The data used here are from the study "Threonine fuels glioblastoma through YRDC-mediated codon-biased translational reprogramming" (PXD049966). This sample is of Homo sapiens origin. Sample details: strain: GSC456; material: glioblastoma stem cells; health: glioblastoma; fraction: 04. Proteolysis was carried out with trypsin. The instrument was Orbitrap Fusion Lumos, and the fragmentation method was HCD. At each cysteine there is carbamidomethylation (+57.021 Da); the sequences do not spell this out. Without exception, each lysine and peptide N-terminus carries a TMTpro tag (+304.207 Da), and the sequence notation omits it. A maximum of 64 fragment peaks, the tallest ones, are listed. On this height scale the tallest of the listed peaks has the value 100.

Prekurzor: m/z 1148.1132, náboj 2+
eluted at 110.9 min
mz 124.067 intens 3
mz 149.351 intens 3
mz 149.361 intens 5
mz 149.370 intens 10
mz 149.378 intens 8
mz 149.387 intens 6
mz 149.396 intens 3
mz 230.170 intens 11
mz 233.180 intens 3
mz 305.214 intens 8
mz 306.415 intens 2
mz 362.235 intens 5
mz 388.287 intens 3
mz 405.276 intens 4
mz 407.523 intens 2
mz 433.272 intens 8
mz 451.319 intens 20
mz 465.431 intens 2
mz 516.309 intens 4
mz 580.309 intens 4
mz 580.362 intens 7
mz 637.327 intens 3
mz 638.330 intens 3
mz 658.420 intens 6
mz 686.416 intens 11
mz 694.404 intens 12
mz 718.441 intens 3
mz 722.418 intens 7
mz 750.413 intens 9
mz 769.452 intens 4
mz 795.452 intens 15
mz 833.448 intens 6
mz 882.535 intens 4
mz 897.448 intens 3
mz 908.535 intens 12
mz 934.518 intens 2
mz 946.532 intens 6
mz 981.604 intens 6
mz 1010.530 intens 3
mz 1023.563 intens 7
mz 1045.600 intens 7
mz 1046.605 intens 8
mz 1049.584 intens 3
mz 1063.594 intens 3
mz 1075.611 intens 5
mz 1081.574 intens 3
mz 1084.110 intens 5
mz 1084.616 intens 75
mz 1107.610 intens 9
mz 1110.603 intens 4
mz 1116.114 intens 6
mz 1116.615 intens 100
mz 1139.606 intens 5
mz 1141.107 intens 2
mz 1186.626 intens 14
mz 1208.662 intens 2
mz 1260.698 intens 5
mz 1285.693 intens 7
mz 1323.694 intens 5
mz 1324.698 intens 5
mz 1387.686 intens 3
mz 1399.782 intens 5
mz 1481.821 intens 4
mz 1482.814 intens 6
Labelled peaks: 305.214 cleaved tag, 362.235 b1, 405.276 a2, 433.272 b2, 451.319 y1, 516.309 b3-CH4SO, 580.309 b3, 580.362 y2, 637.327 b4, 686.416 b5-CH4SO, 694.404 y3, 722.418 a5, 750.413 b5, 795.452 y4, 833.448 b6-CH4SO, 897.448 b6, 908.535 y5, 946.532 b7-CH4SO, 1010.530 b7, 1023.563 y6, 1045.600 b8-CH4SO, 1046.605 b8-CH4SO M+1, 1116.114 p-CH4SO^2, 1139.606 p-NH3^2, 1186.626 y7, 1208.662 b9-CH4SO, 1285.693 y8, 1323.694 b10-CH4SO, 1324.698 b10-CH4SO M+1, 1387.686 b10, 1481.821 y10-CH4SO, 1482.814 y10-CH4SO M+1
Matches:
1. GAM[+15.9949]GIM[+15.9949]LVYDITNEK 0.99
Chemical formula: C88[13C]14H169N19[15N]4O31S2; Calculated mass: 2294.2147 Da; Precursor mass error: -1.3 ppm; Matched intensity: 42%; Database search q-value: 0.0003; Observed mass: 2294.212 Da; Order taken from the database: none